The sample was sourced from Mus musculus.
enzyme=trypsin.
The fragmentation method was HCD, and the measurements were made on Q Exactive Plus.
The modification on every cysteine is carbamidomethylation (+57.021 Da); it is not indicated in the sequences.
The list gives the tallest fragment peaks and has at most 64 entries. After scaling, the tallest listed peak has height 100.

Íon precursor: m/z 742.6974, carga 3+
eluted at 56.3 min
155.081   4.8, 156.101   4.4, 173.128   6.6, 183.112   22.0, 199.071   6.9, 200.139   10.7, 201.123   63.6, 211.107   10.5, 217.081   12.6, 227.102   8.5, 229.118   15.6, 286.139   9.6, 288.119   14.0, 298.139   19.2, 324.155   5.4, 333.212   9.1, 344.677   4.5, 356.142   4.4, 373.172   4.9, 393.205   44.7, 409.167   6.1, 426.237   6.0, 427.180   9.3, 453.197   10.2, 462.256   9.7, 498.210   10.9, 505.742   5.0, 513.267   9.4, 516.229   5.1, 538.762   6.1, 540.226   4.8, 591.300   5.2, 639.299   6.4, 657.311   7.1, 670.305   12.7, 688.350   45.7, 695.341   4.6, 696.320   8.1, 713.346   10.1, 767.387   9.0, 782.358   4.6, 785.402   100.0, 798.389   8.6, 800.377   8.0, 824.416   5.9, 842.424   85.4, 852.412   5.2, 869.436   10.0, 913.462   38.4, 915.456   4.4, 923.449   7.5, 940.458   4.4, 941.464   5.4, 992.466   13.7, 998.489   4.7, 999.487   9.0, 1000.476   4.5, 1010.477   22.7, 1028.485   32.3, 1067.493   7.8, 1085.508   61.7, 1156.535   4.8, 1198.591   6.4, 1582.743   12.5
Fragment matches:
y7	785.402
y8	842.424
a2	201.123
y11	1085.508
y6	688.350
y7 2+	393.205
y9	913.462
b10	1028.485
b10-H2O	1010.477
b3-H2O	298.139
b2	229.118
internal-SEA	288.119
internal-SE	217.081
y16	1582.743
internal-AK	200.139
b2-H2O	211.107
internal-PPEE	453.197
y4	462.256
internal-LGD	286.139
b4-H2O	427.180
y3	333.212
y7-H2O	767.387
y20 2+	999.487
internal-PE	227.102
y11-H2O	1067.493
b9-H2O	923.449
b13 2+	657.311
internal-SE-H2O	199.071
b12	1198.591
internal-PPEESV	639.299
internal-EAKP	426.237
y8-H2O	824.416
internal-PPE	324.155
b9	941.464
b8-H2O	852.412
y5	591.300
b5	516.229
b10-H2O 2+	505.742
internal-SLGD	373.172
internal-GP	155.081
internal-PPEES	540.226
y6 2+	344.677
internal-PEE	356.142
Suggested sequence: EVSEAKPEASLGDAGPPEESVK
Confidence: near certain
Other candidates: nothing close
Molecular formula: C94H152N24O38
Theoretical neutral mass: 2225.0699 Da
Precursor mass error: +0.2 ppm
Share of listed intensity explained: 82%
Source protein: Eukaryotic peptide chain release factor GTP-binding subunit ERF3B (Gspt2, Q149F3)
Position in protein: 160-181